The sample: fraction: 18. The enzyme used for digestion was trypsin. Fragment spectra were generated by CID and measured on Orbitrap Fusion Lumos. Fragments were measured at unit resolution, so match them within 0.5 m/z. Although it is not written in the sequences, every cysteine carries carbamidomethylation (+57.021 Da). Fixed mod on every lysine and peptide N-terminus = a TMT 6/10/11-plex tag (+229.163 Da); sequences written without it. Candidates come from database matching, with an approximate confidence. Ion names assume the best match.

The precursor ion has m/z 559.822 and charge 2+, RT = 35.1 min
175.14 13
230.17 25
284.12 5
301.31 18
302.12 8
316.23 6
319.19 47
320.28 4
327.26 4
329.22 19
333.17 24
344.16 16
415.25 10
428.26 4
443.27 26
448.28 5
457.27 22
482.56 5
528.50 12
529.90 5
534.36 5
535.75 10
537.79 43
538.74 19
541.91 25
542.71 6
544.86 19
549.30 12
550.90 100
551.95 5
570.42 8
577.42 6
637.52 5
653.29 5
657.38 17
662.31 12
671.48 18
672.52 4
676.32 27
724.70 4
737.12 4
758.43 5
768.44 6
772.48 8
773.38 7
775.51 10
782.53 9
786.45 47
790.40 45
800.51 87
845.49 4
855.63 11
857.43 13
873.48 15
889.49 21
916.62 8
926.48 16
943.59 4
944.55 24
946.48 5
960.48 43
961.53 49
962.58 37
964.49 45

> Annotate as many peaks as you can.
175.14 → y1 +R
319.19 → y3 +GS
448.28 → y4 +E
549.30 → y5 +T
662.31 → y6 +L
790.40 → y7 +Q
329.22 → b1 +V
457.27 → b2 +Q
570.42 → b3 +L
671.48 → b4 +T
800.51 → b5 +E
857.43 → b6 +G
944.55 → b7 +S
782.53 → b5-H2O
926.48 → b7-H2O
301.31 → a1
916.62 → a7
772.48 → a5 or y7-H2O
550.90 → precursor-H2O 2+
672.52 → b4 isotope

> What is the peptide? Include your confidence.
{"VQLTEGSR": "99%"}

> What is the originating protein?
Protein diaphanous homolog 3 (DIAPH3, Q9NSV4), residues 1111 to 1118.

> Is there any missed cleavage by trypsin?
It has none.